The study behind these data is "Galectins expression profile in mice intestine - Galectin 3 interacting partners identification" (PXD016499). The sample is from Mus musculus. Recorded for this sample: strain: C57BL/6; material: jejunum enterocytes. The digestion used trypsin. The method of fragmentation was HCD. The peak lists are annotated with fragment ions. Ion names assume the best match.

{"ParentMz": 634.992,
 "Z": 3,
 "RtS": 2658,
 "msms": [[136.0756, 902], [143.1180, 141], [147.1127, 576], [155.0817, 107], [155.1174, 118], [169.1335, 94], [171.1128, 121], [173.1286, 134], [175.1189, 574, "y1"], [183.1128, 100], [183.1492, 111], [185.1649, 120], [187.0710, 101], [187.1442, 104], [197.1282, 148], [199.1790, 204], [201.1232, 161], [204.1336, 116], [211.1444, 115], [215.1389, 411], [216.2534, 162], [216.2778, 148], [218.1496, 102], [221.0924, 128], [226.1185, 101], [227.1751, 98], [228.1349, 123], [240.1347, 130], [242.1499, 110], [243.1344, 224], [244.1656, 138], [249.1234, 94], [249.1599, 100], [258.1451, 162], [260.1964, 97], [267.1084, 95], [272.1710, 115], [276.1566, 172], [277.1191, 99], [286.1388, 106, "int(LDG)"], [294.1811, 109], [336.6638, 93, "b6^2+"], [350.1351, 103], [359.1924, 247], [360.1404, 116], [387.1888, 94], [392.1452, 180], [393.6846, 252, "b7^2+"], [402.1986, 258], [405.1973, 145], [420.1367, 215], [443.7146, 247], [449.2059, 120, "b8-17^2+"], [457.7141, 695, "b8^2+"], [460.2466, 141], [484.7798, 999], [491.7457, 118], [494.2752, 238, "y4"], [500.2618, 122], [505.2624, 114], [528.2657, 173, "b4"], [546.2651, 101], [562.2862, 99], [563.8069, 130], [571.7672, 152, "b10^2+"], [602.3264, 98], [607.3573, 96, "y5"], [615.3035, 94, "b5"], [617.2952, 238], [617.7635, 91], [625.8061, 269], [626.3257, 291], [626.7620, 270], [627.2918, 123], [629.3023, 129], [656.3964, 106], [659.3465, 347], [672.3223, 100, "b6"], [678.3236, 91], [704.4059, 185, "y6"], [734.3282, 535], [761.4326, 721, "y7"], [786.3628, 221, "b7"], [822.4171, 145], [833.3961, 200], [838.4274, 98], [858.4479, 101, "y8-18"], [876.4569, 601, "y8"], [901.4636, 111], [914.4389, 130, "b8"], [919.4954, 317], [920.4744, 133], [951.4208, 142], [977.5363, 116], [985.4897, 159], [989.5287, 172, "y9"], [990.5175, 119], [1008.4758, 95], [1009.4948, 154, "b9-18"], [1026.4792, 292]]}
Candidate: RFSHSGNQLDGPITAFR
Conf.: 0.99
Calculated monoisotopic mass: 1901.9496 Da
Matched intensity: 26%
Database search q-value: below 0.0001
Precursor neutral mass: 1901.954 Da